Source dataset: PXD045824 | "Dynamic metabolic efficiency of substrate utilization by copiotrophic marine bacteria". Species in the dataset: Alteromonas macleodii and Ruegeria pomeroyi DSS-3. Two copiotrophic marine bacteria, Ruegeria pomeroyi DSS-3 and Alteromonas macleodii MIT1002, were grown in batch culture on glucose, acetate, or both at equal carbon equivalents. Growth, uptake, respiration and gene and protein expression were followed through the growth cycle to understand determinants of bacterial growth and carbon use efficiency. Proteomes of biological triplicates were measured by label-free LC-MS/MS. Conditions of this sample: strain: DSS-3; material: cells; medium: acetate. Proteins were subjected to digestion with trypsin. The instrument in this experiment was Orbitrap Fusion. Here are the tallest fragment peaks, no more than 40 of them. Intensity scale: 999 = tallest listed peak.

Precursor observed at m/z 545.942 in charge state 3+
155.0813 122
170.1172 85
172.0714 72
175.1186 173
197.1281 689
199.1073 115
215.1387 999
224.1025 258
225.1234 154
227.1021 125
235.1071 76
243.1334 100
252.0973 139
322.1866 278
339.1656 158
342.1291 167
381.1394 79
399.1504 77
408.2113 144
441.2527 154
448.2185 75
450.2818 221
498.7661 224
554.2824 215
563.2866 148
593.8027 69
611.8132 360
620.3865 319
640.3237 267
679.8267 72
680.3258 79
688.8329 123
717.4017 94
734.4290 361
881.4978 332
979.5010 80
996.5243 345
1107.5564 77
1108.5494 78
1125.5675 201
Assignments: int(GP) at 155.0813, int(NG) at 172.0714, y1 at 175.1186, int(PE-CO) at 199.1073, a2 at 215.1387, b2-H2O at 225.1234, int(PE) at 227.1021, b2 at 243.1334, y2 at 322.1866, b3-H2O at 339.1656, int(PED) at 342.1291, int(GPED) at 399.1504, y7(2+) at 441.2527, y3 at 450.2818, y8(2+) at 498.7661, y9-H2O(2+) at 554.2824, y9(2+) at 563.2866, y10(2+) at 611.8132, y5 at 620.3865, y11(2+) at 640.3237, y12-NH3(2+) at 688.8329, y6-NH3 at 717.4017, y6 at 734.4290, y7 at 881.4978, y8-NH3 at 979.5010, y8 at 996.5243, y9-H2O at 1107.5564, y9-NH3 at 1108.5494, y9 at 1125.5675
Match: EINGPEDFNGLKFR
Estimated confidence: confident, 99%
Lower-ranked matches: -
Chemical formula: C73H110N20O23
Share of listed intensity explained: 78%
Backbone bonds with an ion: 11 of 13
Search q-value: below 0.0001
From protein: Bacterial extracellular solute-binding protein, family 7 (SPO2573, Q5LQB9)